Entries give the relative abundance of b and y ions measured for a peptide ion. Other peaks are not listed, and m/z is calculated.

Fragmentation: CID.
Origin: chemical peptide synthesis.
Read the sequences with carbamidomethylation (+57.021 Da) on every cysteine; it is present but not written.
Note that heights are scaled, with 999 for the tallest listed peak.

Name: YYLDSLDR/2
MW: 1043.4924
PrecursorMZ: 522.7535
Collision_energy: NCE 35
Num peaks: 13
290.146 20 y2+
327.134 420 b2+
403.230 30 y3+
440.218 110 b3+
441.222 30 y7++
490.262 90 y4+
555.245 50 b4+
605.289 300 y5+
642.277 10 b5+
718.373 999 y6+
755.361 10 b6+
870.388 10 b7+
881.436 40 y7+

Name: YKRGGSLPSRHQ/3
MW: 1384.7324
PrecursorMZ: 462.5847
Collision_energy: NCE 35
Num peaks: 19
147.076 60 y1+
284.135 30 y2+
312.664 999 y5++
325.174 30 b6++
369.206 60 y6++
381.716 789 b7++
430.243 70 b8++
440.236 30 y3+
441.233 20 y8++
448.267 20 b3+
527.268 190 y4+
547.794 50 y10++
551.809 130 b10++
562.310 40 b5+
611.842 100 y11++
620.339 380 b11++
624.321 969 y5+
649.342 30 b6+
762.426 400 b7+

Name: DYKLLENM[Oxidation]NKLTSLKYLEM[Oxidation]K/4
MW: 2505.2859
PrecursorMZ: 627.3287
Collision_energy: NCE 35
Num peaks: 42
276.483 48 y6+++
279.098 24 b2+
294.148 143 y2+
350.173 48 y5++
407.193 48 b3+
414.220 48 y6++
423.191 48 y3+
470.762 24 y7++
493.922 24 b12+++
512.244 48 b8++
514.278 71 y8++
520.277 143 b4+
522.933 24 b13+++
536.275 143 y4+
544.290 24 y13+++
560.627 119 b14+++
564.802 48 y9++
569.266 48 b9++
603.326 95 b15+++
633.361 95 b5+
657.680 119 b16+++
663.013 476 y16+++
685.392 71 y11++
689.855 143 b11++
695.375 95 b17+++
699.338 333 y5+
700.708 999 y17+++
738.389 95 b18+++
740.379 48 b12++
742.413 119 y12++
743.406 714 y18+++
762.403 190 b6+
783.895 95 b13++
787.401 48 b19+++
797.760 48 y19+++
815.931 48 y13++
827.433 143 y6+
840.437 143 b14++
872.952 48 y14++
876.446 119 b7+
904.485 143 b15++
937.474 71 y15++

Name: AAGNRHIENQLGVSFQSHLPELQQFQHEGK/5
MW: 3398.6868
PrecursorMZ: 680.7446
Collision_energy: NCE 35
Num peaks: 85
204.134 30 y2+
235.627 20 b5++
240.802 20 b7+++
249.126 30 y6+++
283.816 20 b8+++
299.651 20 y5++
304.157 30 b6++
314.146 20 b4+
333.177 40 y3+
334.498 20 y8+++
360.699 90 b7++
364.516 20 b10+++
372.193 30 y9+++
373.185 40 y6++
402.211 40 b11+++
415.207 30 y10+++
421.218 50 b12+++
425.220 300 b8++
437.214 50 y7++
447.558 30 y11+++
454.241 70 b13+++
470.247 140 b5+
482.241 230 b9++
483.252 140 b14+++
485.253 60 y12+++
501.244 40 y8++
530.939 70 y13+++
532.274 100 b15+++
546.271 709 b10++
557.786 190 y9++
559.950 130 y14+++
574.961 80 b16+++
598.294 190 y5+
602.636 30 y15+++
602.813 619 b11++
603.971 270 b17+++
607.306 350 b6+
622.307 120 y10++
631.323 529 b12++
649.658 310 b18+++
651.659 210 y16+++
670.833 639 y11++
687.352 170 b19+++
713.692 70 y18+++
719.703 150 b20+++
720.390 160 b7+
724.374 250 b14++
727.375 390 y12++
732.699 999 y19+++
745.363 300 y6+
762.717 879 b21+++
770.394 519 y20+++
795.905 370 y13++
797.908 120 b15++
800.412 689 b22+++
813.080 150 y21+++
839.421 420 y14++
843.098 220 b23+++
849.433 160 b8+
851.094 290 y22+++
861.937 100 b16++
873.421 360 y7+
885.784 130 b24+++
894.109 270 y23+++
903.450 190 y15++
905.453 200 b17++
931.803 30 y24+++
934.807 100 b25+++
963.476 70 b9+
976.984 110 y16++
1020.500 310 y17++
1030.525 150 b19++
1070.035 60 y18++
1079.051 20 b20++
1085.201 20 b29+++
1086.545 10 y28+++
1091.534 40 b10+
1098.545 140 y19++
1110.224 20 y29+++
1114.564 20 y9+
1143.572 70 b21++
1155.087 60 y20++
1200.114 40 b22++
1204.618 10 b11+
1340.659 90 y11+

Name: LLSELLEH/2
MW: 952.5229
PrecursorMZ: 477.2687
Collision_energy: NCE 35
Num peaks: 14
156.077 10 y1+
227.175 290 b2+
285.119 20 y2+
314.207 30 b3+
364.185 20 y6++
398.203 80 y3+
420.727 20 y7++
443.250 20 b4+
511.287 60 y4+
556.334 30 b5+
640.330 50 y5+
669.418 20 b6+
727.362 999 y6+
840.446 30 y7+

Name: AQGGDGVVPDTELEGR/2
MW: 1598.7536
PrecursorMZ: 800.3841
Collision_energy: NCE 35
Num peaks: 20
429.173 50 b5+
474.267 20 y4+
486.194 10 b6+
557.791 10 y10++
585.263 100 b7+
586.301 20 y11++
603.310 10 y5+
684.331 280 b8+
700.836 30 y14++
704.357 40 y6+
819.384 10 y7+
896.411 10 b10+
916.437 999 y8+
1015.505 450 y9+
1114.574 20 y10+
1126.501 10 b12+
1171.595 80 y11+
1286.622 10 y12+
1368.628 20 b14+
1400.665 30 y14+

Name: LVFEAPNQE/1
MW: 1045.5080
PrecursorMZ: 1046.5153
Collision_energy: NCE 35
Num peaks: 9
390.162 20 y3+
487.215 999 y4+
558.252 280 y5+
560.308 70 b5+
657.361 20 b6+
687.294 70 y6+
771.404 40 b7+
834.363 250 y7+
899.462 290 b8+

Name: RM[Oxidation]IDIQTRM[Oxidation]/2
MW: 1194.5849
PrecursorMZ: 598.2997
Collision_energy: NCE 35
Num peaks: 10
515.777 342 b8++
520.249 57 y8++
532.255 913 b4+
551.261 29 y4+
645.339 57 b5+
664.345 999 y5+
773.397 86 b6+
779.372 29 y6+
874.445 29 b7+
1039.491 57 y8+

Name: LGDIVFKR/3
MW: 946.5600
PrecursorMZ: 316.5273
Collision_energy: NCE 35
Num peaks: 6
171.113 20 b2+
286.140 10 b3+
331.721 70 y5++
389.235 80 y6++
417.745 999 y7++
450.282 20 y3+